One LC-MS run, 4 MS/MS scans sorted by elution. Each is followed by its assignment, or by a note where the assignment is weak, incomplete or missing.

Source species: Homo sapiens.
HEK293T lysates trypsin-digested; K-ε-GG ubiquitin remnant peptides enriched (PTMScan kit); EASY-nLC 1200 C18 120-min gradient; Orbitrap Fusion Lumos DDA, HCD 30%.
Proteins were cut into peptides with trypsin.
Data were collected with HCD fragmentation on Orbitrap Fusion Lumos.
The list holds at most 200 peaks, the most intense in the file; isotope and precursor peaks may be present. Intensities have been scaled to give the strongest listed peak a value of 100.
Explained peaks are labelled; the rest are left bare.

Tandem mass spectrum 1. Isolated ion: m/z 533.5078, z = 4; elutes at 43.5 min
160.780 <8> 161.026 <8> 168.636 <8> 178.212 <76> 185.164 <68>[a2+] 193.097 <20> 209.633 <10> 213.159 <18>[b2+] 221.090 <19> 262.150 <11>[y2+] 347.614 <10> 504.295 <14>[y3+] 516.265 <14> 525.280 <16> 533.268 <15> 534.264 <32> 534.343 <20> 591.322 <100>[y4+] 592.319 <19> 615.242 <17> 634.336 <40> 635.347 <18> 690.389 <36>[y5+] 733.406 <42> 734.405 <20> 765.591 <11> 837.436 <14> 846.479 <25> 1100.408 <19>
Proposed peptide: VILEEHSTC[Carbamidomethyl]ENEVSK[GG]SR (probable)
Elemental formula: C86H143N27O34S
Error: +0.4 ppm
Protein: Intron Large complex component GCFC2 (GCFC2, P16383)
Measured neutral mass: 2130.002 Da

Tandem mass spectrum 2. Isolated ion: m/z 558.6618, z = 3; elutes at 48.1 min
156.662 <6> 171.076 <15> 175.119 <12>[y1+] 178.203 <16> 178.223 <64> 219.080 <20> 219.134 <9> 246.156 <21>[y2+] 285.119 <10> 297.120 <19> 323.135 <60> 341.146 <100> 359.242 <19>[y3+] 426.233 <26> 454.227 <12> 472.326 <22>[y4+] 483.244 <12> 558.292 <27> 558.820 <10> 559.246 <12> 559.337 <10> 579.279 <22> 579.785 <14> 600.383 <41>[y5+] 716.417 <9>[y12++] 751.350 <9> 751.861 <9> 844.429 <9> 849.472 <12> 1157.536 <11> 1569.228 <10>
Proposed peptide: K[GG]PLTYQTKQLIAR (favoured) / KPLTYQTK[GG]QLIAR (outside chance)
These differ only in where the modification sits.
Protein: Chromosome transmission fidelity protein 18 homolog (CHTF18, Q8WVB6)
Measured neutral mass: 1672.964 Da

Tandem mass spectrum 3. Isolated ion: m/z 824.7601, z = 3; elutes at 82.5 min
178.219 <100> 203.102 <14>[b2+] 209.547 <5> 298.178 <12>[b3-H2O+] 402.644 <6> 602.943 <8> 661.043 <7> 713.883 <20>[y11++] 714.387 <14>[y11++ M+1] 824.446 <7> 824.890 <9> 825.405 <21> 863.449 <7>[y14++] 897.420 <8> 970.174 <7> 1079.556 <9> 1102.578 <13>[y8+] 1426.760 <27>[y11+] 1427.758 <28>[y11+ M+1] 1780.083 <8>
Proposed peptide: TTIAC[Carbamidomethyl]SLGELPNLK[GG]EEDILNK (uncertain)
Measured neutral mass: 2471.258 Da

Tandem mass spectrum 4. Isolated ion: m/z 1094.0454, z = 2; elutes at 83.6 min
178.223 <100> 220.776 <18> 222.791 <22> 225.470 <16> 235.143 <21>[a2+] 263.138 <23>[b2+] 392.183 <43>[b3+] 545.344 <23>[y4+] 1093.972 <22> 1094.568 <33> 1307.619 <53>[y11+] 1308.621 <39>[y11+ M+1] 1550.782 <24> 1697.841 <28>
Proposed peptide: YVEVFK[GG]SNSVEMDWVLK (probable)
Elemental formula: C100H151N23O30S
Error: +2.0 ppm
Protein: Heterogeneous nuclear ribonucleoprotein H2 (HNRNPH2, P55795)
Measured neutral mass: 2186.076 Da